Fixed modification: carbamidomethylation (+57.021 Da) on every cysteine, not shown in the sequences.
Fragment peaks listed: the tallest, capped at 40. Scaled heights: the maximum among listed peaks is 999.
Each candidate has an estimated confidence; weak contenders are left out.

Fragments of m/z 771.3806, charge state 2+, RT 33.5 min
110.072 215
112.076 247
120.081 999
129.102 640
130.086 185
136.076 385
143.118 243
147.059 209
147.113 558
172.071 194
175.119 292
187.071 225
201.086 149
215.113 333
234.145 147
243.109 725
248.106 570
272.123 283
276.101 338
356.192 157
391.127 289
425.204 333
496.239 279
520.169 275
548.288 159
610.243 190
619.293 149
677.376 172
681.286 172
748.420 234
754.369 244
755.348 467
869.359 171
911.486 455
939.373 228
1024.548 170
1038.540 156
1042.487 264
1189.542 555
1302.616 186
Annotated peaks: 147.11 = y1 +K | 172.07 = b3 +GGG | 129.10 = y1-H2O | 130.09 = y1-NH3 | 110.07 = imm. H | 120.08 = imm. F
Peptide candidates:
1. GGGEFGPSWHQAALK - about even, 60%
Measured neutral mass: 1540.747 Da

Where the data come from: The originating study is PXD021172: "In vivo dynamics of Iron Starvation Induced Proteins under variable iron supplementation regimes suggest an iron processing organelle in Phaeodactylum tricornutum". The sample derives from Phaeodactylum tricornutum. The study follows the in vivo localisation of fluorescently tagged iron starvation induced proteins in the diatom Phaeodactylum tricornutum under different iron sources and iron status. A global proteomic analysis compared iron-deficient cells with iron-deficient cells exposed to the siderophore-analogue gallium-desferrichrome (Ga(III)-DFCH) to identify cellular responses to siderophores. Recorded for this sample: material: cells. The protease here was trypsin. Instrument = Q Exactive Plus.